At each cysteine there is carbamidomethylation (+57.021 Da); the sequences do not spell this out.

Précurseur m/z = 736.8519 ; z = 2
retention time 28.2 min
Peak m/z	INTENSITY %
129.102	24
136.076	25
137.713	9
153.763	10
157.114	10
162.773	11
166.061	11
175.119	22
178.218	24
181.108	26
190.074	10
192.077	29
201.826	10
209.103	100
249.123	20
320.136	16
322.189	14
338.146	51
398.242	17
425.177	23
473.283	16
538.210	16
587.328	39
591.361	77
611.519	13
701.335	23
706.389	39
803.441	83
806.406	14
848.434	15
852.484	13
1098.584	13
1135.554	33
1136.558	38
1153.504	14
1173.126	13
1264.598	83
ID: AHESMNPN[+0.9840]GVIFR
Est. probability: 0.99
Lower-ranked matches: none
Theoretical neutral mass: 1471.6878 Da; Mass error: +1.0 ppm; Matched intensity: 64%; Backbone bonds with an ion: 9 of 12; Protein: Uncharacterized protein (Fjoh_0752, A5FLY0); Neutral mass: 1471.689 Da; Order not fixed by the main ion series: M5-N6, G9-I11
Ions assigned: b_2 = 209.103, y_7 = 803.441, y_11 = 1264.598, y_5 = 591.361, b_3 = 338.146, y_6 = 706.389, y_10 isotope = 1136.558, y_10 = 1135.554, a_2 = 181.108, y_12^2+ = 701.335, b_4 = 425.177, y_1 = 175.119, b_3-H2O = 320.136, b_5-H2O = 538.210, y_2 = 322.189

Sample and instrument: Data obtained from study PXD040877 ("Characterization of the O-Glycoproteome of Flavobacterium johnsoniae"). Sample from Flavobacterium johnsoniae UW101. Conditions of this sample: strain: UW101; extract: SDS-PAGE gel bands, trypsin digest. Protein cleavage by trypsin. MS used: Orbitrap Fusion Lumos.